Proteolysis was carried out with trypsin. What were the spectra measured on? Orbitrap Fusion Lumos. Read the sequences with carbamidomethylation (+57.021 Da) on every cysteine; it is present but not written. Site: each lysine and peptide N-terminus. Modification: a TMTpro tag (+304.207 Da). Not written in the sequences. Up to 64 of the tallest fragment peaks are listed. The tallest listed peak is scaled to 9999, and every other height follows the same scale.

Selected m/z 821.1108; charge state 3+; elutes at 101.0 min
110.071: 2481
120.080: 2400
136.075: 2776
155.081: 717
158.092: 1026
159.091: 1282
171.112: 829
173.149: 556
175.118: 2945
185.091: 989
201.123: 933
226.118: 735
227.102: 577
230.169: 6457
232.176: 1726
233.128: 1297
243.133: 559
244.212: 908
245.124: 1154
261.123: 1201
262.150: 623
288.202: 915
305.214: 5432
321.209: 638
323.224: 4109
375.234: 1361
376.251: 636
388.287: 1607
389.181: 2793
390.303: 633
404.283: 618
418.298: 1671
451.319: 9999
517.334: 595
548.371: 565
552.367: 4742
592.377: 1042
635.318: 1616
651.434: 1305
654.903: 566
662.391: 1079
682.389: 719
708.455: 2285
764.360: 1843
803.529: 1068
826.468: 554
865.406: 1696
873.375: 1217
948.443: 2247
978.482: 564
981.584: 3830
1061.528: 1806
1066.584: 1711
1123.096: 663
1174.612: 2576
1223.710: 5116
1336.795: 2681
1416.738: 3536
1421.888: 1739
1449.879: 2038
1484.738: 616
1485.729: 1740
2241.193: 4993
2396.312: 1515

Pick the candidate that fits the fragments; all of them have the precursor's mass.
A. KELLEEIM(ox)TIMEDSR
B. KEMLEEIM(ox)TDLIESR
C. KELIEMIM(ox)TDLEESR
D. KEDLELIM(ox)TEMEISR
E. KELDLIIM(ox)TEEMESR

(D)

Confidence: very high
Identified fragments:
y1	175.12
y2	262.15
y3	375.23
y5	635.32
y6	764.36
y7	865.41
b3	981.58
b5	1223.71
b6	1336.80
b7	1449.88
y1-NH3	158.09
y2-NH3	245.12
y8-CH4SO	948.44
y9-CH4SO	1061.53
y10-CH4SO	1174.61
y12-CH4SO	1416.74
a7	1421.89
intact tag	305.21